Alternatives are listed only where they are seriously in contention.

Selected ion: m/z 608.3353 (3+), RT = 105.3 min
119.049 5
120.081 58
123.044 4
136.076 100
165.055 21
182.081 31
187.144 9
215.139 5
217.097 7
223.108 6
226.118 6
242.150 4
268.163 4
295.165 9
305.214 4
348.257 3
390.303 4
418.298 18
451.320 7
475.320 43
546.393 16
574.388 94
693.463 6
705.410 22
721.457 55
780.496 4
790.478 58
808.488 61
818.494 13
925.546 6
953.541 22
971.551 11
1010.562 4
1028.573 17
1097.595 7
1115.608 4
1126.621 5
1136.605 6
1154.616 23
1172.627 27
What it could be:
- (+304.21)-IGVFSYGSGLAATLY: 0.99
Formula: C80[13C]7H132N16[15N]2O24; Precursor mass error: +0.2 ppm; Backbone bonds with an ion: 11 of 14; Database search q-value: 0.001; Observed mass: 1821.984 Da; Specificity: one end was not made by the enzyme; Residues the ladder does not order: L10-T13
Fragment annotation:
119.049 5 ?
120.081 58 immonium F
123.044 4 ?
136.076 100 immonium Y
165.055 21 ?
182.081 31 y1
187.144 9 int. TL-CO
215.139 5 int. TL
217.097 7 ?
223.108 6 ?
226.118 6 ?
242.150 4 int. GLA
268.163 4 ?
295.165 9 y2
305.214 4 intact tag
348.257 3 ?
390.303 4 a1
418.298 18 b1
451.320 7 ?
475.320 43 b2
546.393 16 a3
574.388 94 b3
693.463 6 a4
705.410 22 ?
721.457 55 b4
780.496 4 a5
790.478 58 b5-H2O
808.488 61 b5
818.494 13 ?
925.546 6 ?
953.541 22 b6-H2O
971.551 11 b6
1010.562 4 b7-H2O
1028.573 17 b7
1097.595 7 b8-H2O
1115.608 4 b8
1126.621 5 ?
1136.605 6 ?
1154.616 23 b9-H2O
1172.627 27 b9

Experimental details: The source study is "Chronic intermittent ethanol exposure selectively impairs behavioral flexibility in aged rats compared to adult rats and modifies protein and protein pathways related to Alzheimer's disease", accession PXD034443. Taxon: Rattus norvegicus. Sample conditions: material: hippocampus; time: young adult (8 weeks old at start); tmt mix: ethanol gavage and water gavage rats; fraction: 19. enzyme=trypsin. The peptides were measured on Q Exactive HF.